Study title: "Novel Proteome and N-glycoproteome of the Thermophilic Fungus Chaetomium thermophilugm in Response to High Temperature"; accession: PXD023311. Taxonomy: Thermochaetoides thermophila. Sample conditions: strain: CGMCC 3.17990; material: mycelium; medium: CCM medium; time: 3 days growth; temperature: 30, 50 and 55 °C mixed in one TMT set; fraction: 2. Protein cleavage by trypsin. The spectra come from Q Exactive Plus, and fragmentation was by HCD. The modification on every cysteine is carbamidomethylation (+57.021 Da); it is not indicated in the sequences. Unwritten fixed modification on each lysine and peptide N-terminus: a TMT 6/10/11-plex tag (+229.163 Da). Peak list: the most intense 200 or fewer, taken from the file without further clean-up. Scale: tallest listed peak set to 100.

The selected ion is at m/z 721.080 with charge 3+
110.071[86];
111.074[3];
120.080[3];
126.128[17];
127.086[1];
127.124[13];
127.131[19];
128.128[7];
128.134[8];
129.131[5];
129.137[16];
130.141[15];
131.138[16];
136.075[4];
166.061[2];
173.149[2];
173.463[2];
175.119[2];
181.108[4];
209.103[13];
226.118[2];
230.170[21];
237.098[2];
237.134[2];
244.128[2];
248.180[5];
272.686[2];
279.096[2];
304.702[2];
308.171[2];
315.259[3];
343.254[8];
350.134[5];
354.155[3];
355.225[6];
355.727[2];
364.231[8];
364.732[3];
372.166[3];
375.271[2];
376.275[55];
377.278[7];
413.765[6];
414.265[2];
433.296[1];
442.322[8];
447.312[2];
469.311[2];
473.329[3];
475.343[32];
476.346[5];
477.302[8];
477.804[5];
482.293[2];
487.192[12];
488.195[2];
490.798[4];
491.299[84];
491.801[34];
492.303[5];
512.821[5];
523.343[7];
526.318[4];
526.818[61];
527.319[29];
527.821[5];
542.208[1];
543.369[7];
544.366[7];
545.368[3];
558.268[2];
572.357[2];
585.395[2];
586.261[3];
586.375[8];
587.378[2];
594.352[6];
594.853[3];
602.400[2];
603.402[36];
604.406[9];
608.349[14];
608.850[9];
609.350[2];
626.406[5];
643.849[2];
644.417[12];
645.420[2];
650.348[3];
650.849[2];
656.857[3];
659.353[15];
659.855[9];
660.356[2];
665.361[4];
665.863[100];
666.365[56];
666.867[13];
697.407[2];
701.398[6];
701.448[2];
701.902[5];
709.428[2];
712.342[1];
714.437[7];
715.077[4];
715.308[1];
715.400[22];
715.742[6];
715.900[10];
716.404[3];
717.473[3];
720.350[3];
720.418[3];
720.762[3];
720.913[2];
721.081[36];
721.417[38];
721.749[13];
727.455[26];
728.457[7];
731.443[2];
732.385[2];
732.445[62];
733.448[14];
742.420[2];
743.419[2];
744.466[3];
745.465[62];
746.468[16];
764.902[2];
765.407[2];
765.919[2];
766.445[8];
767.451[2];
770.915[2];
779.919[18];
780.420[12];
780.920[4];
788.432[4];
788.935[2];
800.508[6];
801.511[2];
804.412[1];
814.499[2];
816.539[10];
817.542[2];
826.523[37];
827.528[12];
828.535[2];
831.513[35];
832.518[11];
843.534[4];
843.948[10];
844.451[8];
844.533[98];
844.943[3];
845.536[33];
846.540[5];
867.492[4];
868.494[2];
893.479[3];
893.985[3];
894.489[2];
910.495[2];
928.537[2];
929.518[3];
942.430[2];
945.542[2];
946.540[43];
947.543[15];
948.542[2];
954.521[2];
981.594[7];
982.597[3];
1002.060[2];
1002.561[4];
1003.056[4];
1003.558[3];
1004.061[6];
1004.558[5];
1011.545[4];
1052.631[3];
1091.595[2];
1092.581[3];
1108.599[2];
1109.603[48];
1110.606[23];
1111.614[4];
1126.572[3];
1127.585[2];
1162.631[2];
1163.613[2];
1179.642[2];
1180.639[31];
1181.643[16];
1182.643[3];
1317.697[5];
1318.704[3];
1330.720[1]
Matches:
1. LVTTTVHAYDVEQVK, probability 99%
Mods: only the fixed ones
Calculated monoisotopic mass: 2160.2196 Da
Share of listed intensity explained: 87%
Bond coverage: 14 of 14
Protein's organism: Chaetomium thermophilum
Precursor neutral mass: 2160.218 Da
Assignments: 376.275 is y1, 475.343 is y2, 603.402 is y3, 732.445 is y4, 831.513 is y5, 946.540 is y6, 1109.603 is y7, 1180.639 is y8, 1317.697 is y9, 659.353 is y9^2, 343.254 is b1, 442.322 is b2, 543.369 is b3, 644.417 is b4, 745.465 is b5, 844.533 is b6, 981.594 is b7, 491.299 is b7^2, 1052.631 is b8, 526.818 is b8^2, 608.349 is b9^2, 1330.720 is b10, 665.863 is b10^2, 715.400 is b11^2, 779.919 is b12^2, 843.948 is b13^2, 893.479 is b14^2, 585.395 is y3-H2O, 586.375 is y3-NH3, 714.437 is y4-H2O, 928.537 is y6-H2O, 929.518 is y6-NH3, 1091.595 is y7-H2O, 1092.581 is y7-NH3, 1162.631 is y8-H2O, 1163.613 is y8-NH3, 650.348 is y9-H2O^2, 626.406 is b4-H2O, 727.455 is b5-H2O, 826.523 is b6-H2O, 482.293 is b7-H2O^2, 656.857 is b10-H2O^2, 770.915 is b12-H2O^2, 315.259 is a1, 717.473 is a5, 816.539 is a6, 715.077 is precursor-H2O^3, 721.081 is precursor^3, 181.108 is internal-HA-CO, 209.103 is internal-HA, 237.134 is internal-VH, 279.096 is internal-YD, 308.171 is internal-VHA, 350.134 is internal-AYD, 372.166 is internal-HAY, 487.192 is internal-HAYD, 110.071 is imm H, 136.075 is imm Y, 230.170 is intact tag, 126.128 is reporter ion, 127.124 is reporter ion, 127.131 is reporter ion, 128.128 is reporter ion, 128.134 is reporter ion, 129.131 is reporter ion, 129.137 is reporter ion, 130.141 is reporter ion, 131.138 is reporter ion, 111.074 is imm H isotope, 377.278 is y1 isotope, 476.346 is y2 isotope, 488.195 is internal-HAYD isotope, 491.801 is b7^2 isotope, 492.303 is b7^2 2nd isotope, 527.319 is b8^2 isotope, 527.821 is b8^2 2nd isotope, 587.378 is y3-NH3 isotope, 604.406 is y3 isotope, 608.850 is b9^2 isotope, 609.350 is b9^2 2nd isotope, 645.420 is b4 isotope, 650.849 is y9-H2O^2 isotope, 659.855 is y9^2 isotope, 660.356 is y9^2 2nd isotope, 666.365 is b10^2 isotope, 666.867 is b10^2 2nd isotope, 715.900 is b11^2 isotope, 716.404 is b11^2 2nd isotope, 721.417 is precursor^3 isotope, 721.749 is precursor^3 2nd isotope, 728.457 is b5-H2O isotope, 733.448 is y4 isotope, 746.468 is b5 isotope, 780.420 is b12^2 isotope, 780.920 is b12^2 2nd isotope, 817.542 is a6 isotope, 827.528 is b6-H2O isotope, 828.535 is b6-H2O 2nd isotope, 832.518 is y5 isotope, 844.451 is b13^2 isotope, 845.536 is b6 isotope, 846.540 is b6 2nd isotope, 893.985 is b14^2 isotope, 894.489 is b14^2 2nd isotope, 947.543 is y6 isotope, 948.542 is y6 2nd isotope, 982.597 is b7 isotope, 1110.606 is y7 isotope, 1111.614 is y7 2nd isotope, 1181.643 is y8 isotope, 1182.643 is y8 2nd isotope, 1318.704 is y9 isotope